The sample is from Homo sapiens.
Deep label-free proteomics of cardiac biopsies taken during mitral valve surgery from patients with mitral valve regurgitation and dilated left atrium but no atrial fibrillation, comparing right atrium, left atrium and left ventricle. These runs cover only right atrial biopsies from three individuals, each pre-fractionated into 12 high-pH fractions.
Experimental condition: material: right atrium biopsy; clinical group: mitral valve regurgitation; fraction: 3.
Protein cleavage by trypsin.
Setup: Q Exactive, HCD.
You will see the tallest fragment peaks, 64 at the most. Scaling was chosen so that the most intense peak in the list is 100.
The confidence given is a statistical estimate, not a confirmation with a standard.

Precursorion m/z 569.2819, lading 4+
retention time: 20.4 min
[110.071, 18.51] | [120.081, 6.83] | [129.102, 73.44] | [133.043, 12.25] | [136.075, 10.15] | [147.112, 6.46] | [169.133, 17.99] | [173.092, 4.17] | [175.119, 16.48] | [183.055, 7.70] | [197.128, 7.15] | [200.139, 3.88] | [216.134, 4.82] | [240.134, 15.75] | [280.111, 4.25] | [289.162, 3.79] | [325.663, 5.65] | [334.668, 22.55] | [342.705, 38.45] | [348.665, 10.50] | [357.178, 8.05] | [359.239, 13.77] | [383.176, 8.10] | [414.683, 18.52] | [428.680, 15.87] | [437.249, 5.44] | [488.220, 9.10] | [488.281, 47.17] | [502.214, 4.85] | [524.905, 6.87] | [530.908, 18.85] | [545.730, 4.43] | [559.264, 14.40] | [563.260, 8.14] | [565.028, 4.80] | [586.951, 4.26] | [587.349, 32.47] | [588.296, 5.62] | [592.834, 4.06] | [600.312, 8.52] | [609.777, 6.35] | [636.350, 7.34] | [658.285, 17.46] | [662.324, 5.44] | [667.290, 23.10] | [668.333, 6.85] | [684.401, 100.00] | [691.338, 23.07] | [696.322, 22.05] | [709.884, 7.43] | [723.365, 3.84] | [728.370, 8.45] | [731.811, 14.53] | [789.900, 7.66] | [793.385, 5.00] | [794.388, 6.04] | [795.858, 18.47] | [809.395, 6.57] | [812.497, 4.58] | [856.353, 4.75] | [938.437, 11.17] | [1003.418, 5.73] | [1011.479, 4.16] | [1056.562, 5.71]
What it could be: {"ERIC(cam)HC(cam)FSKDEKPVEAIR": 0.99}
Modifications: carbamidomethylation on C4 and carbamidomethylation on C6
Matched intensity: 65%
Protein's organism: Homo sapiens
Measured neutral mass: 2273.098 Da
Fragment assignments:
[110.071, 18.51] [immonium H] | [120.081, 6.83] [immonium F] | [129.102, 73.44] [unknown] | [133.043, 12.25] [immonium C(cam)] | [136.075, 10.15] [unknown] | [147.112, 6.46] [unknown] | [169.133, 17.99] [int PV-CO] | [173.092, 4.17] [unknown] | [175.119, 16.48] [y1] | [183.055, 7.70] [unknown] | [197.128, 7.15] [int PV] | [200.139, 3.88] [unknown] | [216.134, 4.82] [int SK] | [240.134, 15.75] [unknown] | [280.111, 4.25] [unknown] | [289.162, 3.79] [unknown] | [325.663, 5.65] [unknown] | [334.668, 22.55] [unknown] | [342.705, 38.45] [y6²⁺] | [348.665, 10.50] [b5²⁺] | [357.178, 8.05] [unknown] | [359.239, 13.77] [y3] | [383.176, 8.10] [unknown] | [414.683, 18.52] [unknown] | [428.680, 15.87] [b6²⁺] | [437.249, 5.44] [unknown] | [488.220, 9.10] [unknown] | [488.281, 47.17] [y4] | [502.214, 4.85] [b7²⁺] | [524.905, 6.87] [unknown] | [530.908, 18.85] [b12³⁺] | [545.730, 4.43] [b8²⁺] | [559.264, 14.40] [b4] | [563.260, 8.14] [b13³⁺] | [565.028, 4.80] [parent-NH3⁴⁺] | [586.951, 4.26] [unknown] | [587.349, 32.47] [y5] | [588.296, 5.62] [unknown] | [592.834, 4.06] [y10²⁺] | [600.312, 8.52] [unknown] | [609.777, 6.35] [b9²⁺] | [636.350, 7.34] [y11²⁺] | [658.285, 17.46] [b10-H2O²⁺] | [662.324, 5.44] [unknown] | [667.290, 23.10] [b10²⁺] | [668.333, 6.85] [unknown] | [684.401, 100.00] [y6] | [691.338, 23.07] [unknown] | [696.322, 22.05] [b5] | [709.884, 7.43] [y12²⁺] | [723.365, 3.84] [unknown] | [728.370, 8.45] [unknown] | [731.811, 14.53] [b11²⁺] | [789.900, 7.66] [y13²⁺] | [793.385, 5.00] [unknown] | [794.388, 6.04] [unknown] | [795.858, 18.47] [b12²⁺] | [809.395, 6.57] [unknown] | [812.497, 4.58] [y7] | [856.353, 4.75] [b6] | [938.437, 11.17] [y15²⁺] | [1003.418, 5.73] [b7] | [1011.479, 4.16] [unknown] | [1056.562, 5.71] [y9]